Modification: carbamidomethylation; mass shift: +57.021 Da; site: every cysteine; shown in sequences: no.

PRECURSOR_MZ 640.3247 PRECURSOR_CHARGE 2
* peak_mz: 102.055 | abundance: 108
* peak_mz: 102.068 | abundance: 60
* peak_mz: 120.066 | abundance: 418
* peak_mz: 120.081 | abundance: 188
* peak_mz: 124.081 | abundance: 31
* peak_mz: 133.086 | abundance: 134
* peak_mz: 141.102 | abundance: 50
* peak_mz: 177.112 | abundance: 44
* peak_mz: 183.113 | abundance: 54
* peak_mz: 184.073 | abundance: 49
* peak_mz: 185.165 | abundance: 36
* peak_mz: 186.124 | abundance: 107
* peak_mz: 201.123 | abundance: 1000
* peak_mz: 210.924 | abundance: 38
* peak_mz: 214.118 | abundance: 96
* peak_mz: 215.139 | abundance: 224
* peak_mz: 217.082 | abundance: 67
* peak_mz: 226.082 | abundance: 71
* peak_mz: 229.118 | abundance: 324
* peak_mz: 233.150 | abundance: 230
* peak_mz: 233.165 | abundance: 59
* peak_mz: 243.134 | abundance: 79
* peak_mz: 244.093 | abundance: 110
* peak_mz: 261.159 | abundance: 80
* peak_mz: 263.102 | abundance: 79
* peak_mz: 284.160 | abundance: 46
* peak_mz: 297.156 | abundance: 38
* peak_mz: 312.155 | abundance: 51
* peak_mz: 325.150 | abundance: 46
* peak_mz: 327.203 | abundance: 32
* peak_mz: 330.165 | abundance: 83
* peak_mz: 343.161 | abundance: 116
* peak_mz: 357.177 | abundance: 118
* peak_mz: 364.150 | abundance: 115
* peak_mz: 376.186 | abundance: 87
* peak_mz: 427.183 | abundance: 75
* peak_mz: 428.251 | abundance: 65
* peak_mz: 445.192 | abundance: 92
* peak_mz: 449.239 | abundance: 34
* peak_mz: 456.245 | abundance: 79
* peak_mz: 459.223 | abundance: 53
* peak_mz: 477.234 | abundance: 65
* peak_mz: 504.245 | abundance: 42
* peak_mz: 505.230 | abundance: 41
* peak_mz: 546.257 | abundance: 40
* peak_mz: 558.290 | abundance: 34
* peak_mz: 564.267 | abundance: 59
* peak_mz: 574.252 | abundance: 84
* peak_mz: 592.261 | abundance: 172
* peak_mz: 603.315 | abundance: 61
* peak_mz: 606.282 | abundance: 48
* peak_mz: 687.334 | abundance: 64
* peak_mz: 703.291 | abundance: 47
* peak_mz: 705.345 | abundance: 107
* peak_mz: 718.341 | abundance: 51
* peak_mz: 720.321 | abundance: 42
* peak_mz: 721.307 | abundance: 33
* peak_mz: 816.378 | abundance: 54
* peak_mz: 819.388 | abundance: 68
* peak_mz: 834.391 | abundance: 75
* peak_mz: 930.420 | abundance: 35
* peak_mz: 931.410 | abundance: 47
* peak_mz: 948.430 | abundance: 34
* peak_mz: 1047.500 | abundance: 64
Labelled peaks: 102.055: y1-18; 120.066: y1; 120.081: immonium F; 186.124: int(NV-28); 201.123: a2; 214.118: int(NV); 215.139: y2-18; 217.082: int(TD); 226.082: int(EN-18); 229.118: b2; 233.150: y2; 233.165: int(FL-28); 243.134: int(LE); 244.093: int(EN); 261.159: int(FL); 263.102: int(DF); 312.155: b3-18; 325.150: int(ENV-18); 327.203: int(NVL); 330.165: b3; 343.161: int(ENV); 357.177: int(LEN); 364.150: int(TDF); 376.186: int(DFL); 427.183: b4-18; 428.251: y4-18; 445.192: b4; 456.245: int(LENV); 477.234: int(LTDF); 504.245: int(FLEN); 505.230: int(DFLE); 564.267: a5; 574.252: b5-18; 592.261: b5; 687.334: b6-18; 705.345: b6; 816.378: b7-18; 834.391: b7; 930.420: b8-18; 931.410: b8-17; 948.430: b8; 1047.500: b9
First choice: DLTDFLENVLT
P(correct): 99%
Other contenders: n/a
Error: +0.4 ppm
Bond coverage: 9 of 10
Source protein: Collagen alpha-3(VI) chain (COL6A3, P12111)
Position in protein: 2573-2583

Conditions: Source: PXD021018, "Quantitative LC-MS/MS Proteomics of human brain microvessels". Source species: Homo sapiens. Recorded for this sample: material: brain microvessels; extract: tryptic peptides (FASP). Protein digestion was performed with trypsin. Instrument: Q Exactive HF (fragmentation by HCD).